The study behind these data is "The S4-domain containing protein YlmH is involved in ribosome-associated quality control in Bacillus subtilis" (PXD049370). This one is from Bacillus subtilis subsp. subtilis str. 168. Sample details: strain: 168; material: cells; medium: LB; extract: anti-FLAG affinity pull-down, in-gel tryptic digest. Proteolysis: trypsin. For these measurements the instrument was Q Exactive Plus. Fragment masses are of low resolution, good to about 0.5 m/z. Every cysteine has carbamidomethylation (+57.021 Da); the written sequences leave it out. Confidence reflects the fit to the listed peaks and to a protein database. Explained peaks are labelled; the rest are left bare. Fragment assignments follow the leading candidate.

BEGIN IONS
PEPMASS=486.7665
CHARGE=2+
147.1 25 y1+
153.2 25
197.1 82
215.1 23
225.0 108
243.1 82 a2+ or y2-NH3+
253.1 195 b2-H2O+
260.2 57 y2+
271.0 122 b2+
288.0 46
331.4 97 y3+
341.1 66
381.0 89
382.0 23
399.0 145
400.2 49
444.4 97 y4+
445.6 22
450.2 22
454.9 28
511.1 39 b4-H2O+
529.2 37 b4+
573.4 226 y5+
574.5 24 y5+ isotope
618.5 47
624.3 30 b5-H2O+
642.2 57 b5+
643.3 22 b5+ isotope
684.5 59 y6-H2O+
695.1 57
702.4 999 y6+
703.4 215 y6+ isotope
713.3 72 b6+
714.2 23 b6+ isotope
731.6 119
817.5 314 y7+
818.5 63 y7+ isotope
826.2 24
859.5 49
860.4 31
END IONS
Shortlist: {"[+42.0106]-IDEELALK": "65%"}
Measured neutral mass: 971.518 Da